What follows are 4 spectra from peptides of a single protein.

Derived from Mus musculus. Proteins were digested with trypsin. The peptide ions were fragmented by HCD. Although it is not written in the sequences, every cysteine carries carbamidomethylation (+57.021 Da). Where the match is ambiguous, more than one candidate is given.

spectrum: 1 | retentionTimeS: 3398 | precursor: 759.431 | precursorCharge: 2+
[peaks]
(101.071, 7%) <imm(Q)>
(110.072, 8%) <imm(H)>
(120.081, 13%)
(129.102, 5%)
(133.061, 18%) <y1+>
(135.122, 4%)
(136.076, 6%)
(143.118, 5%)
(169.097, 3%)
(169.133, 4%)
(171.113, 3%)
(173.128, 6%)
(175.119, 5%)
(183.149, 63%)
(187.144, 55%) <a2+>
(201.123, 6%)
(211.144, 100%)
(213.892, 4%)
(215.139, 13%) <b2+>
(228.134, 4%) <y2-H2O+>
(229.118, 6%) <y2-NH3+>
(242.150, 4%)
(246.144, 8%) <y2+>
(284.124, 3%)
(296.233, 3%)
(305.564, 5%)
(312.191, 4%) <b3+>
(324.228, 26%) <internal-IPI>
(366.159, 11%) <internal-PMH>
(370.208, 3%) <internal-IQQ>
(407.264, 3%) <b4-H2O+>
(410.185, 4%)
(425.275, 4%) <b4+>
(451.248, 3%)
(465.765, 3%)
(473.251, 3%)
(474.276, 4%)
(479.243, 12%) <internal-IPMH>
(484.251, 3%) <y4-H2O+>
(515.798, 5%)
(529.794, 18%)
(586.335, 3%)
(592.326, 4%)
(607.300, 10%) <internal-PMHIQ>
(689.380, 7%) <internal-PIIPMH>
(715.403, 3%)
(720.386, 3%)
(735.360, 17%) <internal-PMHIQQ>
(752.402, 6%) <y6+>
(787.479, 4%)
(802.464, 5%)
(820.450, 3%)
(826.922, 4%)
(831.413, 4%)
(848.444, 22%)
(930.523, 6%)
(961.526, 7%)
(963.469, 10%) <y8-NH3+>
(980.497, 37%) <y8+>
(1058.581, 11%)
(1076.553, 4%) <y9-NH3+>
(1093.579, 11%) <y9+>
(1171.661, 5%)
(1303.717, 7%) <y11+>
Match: TIPIIPMHIQQLN
Probability: 0.99

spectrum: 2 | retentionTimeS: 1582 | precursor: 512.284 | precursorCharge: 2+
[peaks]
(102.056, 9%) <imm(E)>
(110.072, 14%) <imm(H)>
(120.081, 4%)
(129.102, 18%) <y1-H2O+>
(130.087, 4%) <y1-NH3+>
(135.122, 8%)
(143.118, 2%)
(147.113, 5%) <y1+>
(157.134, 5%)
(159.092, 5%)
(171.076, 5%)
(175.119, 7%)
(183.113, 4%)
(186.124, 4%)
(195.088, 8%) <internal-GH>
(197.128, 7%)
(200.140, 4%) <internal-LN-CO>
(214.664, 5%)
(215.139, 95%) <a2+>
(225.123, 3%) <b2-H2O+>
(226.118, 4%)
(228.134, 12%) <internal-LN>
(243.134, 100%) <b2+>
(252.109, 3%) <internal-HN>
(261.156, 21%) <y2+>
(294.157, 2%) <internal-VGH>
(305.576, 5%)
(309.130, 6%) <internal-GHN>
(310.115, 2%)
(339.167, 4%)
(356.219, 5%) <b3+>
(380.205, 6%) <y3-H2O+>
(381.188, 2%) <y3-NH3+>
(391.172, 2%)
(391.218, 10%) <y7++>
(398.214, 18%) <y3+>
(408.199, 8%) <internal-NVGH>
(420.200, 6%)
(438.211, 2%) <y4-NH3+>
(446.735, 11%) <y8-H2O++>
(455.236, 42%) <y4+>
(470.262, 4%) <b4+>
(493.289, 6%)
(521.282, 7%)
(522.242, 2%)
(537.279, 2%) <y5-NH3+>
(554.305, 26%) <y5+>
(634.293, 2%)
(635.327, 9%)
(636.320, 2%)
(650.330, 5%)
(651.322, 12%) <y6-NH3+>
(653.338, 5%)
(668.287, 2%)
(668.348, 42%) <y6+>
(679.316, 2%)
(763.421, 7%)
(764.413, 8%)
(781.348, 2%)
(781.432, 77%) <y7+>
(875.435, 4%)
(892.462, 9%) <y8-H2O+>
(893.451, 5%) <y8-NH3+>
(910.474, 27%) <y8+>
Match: IELNVGHNK
Probability: 0.99

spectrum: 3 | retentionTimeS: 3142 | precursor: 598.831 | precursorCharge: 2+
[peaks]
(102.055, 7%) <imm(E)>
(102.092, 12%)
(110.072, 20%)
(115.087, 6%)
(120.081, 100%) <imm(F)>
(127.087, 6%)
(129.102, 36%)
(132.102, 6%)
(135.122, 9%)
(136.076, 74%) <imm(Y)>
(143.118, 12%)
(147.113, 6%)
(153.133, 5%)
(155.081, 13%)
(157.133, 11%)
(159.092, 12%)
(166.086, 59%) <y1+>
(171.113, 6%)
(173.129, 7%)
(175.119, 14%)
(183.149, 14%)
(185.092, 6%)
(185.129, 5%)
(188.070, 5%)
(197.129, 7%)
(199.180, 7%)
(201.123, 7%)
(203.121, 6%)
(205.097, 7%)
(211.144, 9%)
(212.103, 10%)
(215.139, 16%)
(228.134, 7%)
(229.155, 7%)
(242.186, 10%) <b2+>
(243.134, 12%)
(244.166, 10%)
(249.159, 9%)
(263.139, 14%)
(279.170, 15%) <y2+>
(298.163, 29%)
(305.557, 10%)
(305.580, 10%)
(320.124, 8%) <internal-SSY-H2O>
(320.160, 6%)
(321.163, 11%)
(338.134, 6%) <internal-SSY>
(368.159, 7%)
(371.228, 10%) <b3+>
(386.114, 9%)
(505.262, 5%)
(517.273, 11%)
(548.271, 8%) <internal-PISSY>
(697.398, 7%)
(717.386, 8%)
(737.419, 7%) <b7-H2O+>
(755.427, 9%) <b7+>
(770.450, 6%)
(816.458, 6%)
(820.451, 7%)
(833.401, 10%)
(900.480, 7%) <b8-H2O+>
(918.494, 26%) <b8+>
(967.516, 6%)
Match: LKEPISSYIF
Probability: 0.99

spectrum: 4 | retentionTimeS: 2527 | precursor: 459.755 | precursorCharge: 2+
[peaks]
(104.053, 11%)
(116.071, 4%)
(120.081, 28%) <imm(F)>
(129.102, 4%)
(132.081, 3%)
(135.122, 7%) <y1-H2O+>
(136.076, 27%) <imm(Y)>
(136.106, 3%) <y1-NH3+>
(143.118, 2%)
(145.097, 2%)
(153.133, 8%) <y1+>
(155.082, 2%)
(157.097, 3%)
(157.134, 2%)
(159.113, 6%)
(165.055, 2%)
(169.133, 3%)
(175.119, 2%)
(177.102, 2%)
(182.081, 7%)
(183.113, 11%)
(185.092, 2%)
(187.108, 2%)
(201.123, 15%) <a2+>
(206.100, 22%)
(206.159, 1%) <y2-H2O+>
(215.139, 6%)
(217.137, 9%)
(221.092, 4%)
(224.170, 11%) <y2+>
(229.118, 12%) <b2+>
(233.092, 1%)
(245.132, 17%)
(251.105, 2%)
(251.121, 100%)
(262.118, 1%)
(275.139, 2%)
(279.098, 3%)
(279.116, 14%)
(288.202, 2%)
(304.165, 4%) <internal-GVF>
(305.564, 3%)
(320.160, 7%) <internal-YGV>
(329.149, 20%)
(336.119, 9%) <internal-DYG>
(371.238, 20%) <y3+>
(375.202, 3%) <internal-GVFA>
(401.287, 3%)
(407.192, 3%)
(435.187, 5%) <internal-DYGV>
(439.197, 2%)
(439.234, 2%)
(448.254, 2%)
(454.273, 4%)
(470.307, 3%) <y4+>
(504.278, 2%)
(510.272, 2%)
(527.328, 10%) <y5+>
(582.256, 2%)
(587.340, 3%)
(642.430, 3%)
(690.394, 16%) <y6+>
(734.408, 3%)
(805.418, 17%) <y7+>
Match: IDYGVFAK(+6)
Probability: 0.99

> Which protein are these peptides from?
Osteomodulin (Omd, O35103).

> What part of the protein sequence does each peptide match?
TIPIIPMHIQQLN (85-97), IDYGVFAK (132-139), IELNVGHNK (283-291), LKEPISSYIF (342-351).

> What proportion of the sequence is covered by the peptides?
9%, that is 40 of 423 residues.